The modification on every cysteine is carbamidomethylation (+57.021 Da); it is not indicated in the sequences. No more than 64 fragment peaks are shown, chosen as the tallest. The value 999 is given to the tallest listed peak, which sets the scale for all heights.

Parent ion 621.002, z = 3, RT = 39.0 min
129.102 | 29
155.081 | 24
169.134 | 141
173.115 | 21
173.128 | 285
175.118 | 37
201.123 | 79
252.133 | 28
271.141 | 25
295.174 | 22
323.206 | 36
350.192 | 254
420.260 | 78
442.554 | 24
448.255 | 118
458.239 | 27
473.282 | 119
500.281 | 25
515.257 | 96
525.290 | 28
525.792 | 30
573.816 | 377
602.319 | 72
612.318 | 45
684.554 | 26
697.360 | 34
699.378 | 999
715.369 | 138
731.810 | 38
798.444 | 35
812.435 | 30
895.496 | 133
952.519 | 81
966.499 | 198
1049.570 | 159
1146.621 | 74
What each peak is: y(1) = 175.118; y(4) = 473.282; y(5) = 602.319; y(6) = 699.378; y(6)++ = 350.192; y(7) = 798.444; y(8) = 895.496; y(8)++ = 448.255; y(9) = 952.519; y(10) = 1049.570; y(10)++ = 525.290; y(11) = 1146.621; y(11)++ = 573.816; b(2) = 201.123; b(4) = 500.281; b(7) = 715.369; b(10) = 966.499; b(7)-H2O = 697.360; a(2) = 173.128; int. PG = 155.081; int. PPG = 252.133; y(10)++ M+1 = 525.792
Possible identities:
* SLGK[GG]GSAPPGPVPEGQIR - 99%
Modified residues: a diglycine remnant of ubiquitin on K4; Molecular formula: C80H133N25O26; Intensity explained: 84%; Bonds covered: 11 of 17; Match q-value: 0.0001; Taxon: Mus musculus

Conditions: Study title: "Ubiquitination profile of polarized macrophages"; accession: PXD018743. Sample organism: Mus musculus. Sample conditions: material: macrophages; treatment: lipopolysaccharide; extract: K-ε-GG ubiquitin remnant peptide enrichment. Protease: trypsin. Peptides were fragmented with HCD and the spectra were recorded on Q Exactive.